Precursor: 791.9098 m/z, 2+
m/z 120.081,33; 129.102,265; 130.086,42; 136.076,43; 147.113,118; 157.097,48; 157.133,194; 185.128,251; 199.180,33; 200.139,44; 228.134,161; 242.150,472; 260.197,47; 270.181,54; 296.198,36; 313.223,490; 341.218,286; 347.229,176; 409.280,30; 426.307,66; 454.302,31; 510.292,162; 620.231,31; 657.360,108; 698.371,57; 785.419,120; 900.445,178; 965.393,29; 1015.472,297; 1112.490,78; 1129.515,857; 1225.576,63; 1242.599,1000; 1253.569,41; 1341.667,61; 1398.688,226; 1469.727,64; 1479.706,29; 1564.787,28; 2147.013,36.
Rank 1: LAGVLNDDQFYSIK
Chance of being right: 0.99
Modifications: none | Calculated mass: 1581.8039 Da | Precursor mass error: +0.7 ppm | Bond coverage: 13 of 13 | Order taken from the database: none
Peak annotations:
  120.081 immonium F
  129.102 y1-H2O
  130.086 y1-NH3
  136.076 immonium Y
  147.113 y1
  157.097 int GV
  157.133 a2
  185.128 b2
  200.139 int LN-CO
  228.134 int LN
  242.150 b3
  260.197 y2
  270.181 int GVL
  313.223 a4
  341.218 b4
  347.229 y3
  426.307 a5
  454.302 b5
  510.292 y4
  657.360 y5
  785.419 y6
  900.445 y7
  1015.472 y8
  1112.490 y9-NH3
  1129.515 y9
  1225.576 y10-NH3
  1242.599 y10
  1341.667 y11
  1398.688 y12
  1469.727 y13

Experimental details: The sample analysed here came from Nicotiana benthamiana. Sample conditions: material: leaf nuclear fractions and isolated Cajal bodies; extract: fluorescence-activated sorted nuclei and particles, crosslink reversed; method: label-free, Orbitrap Exploris 480, top20 HCD; pooled peak list. Cleavage enzyme: trypsin. These are deconvoluted peaks, so an ion of higher charge, the precursor included, can appear at its 1+ m/z.